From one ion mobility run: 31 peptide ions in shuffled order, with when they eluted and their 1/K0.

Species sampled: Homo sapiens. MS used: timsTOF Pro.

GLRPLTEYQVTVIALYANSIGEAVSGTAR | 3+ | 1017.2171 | 103.3 min | 1.237
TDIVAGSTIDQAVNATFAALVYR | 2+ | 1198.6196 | 106.0 min | 1.345
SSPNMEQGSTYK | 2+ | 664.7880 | 21.7 min | 0.935
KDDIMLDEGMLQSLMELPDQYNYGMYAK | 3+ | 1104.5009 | 104.7 min | 1.102
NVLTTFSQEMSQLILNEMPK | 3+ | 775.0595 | 112.4 min | 1.012
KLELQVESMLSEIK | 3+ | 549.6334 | 75.7 min | 0.845
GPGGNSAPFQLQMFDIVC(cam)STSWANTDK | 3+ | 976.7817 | 100.8 min | 1.037
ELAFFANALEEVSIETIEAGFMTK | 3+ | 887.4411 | 114.2 min | 1.120
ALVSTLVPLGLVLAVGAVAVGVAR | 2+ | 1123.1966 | 114.7 min | 1.328
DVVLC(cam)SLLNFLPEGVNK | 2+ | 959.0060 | 106.0 min | 1.171
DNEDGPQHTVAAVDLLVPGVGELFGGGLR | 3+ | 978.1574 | 105.5 min | 1.034
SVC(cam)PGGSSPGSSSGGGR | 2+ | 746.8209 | 17.0 min | 0.968
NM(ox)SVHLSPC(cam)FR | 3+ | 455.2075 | 36.2 min | 0.783
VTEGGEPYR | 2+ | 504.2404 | 19.3 min | 0.834
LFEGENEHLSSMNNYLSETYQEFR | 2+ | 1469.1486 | 79.2 min | 1.339
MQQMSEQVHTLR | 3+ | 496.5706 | 30.2 min | 0.817
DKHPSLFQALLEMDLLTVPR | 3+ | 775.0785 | 105.4 min | 0.941
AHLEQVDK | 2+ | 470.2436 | 6.8 min | 0.788
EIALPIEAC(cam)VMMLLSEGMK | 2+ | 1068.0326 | 112.4 min | 1.229
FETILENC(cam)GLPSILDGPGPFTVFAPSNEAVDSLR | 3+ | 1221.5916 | 108.9 min | 1.144
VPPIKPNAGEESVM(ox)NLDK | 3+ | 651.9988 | 42.5 min | 0.863
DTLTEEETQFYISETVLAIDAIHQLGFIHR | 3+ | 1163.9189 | 110.4 min | 1.164
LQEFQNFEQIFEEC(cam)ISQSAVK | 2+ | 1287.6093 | 100.7 min | 1.322
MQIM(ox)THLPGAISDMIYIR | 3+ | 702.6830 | 80.6 min | 0.895
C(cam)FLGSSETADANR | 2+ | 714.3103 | 35.0 min | 0.991
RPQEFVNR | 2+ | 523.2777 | 16.0 min | 0.855
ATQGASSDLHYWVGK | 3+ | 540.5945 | 43.2 min | 0.867
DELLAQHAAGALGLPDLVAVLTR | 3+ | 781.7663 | 105.2 min | 1.108
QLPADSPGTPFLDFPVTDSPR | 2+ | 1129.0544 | 84.9 min | 1.281
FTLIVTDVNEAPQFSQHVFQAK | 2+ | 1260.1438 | 80.3 min | 1.362
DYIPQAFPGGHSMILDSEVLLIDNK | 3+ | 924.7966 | 93.8 min | 1.037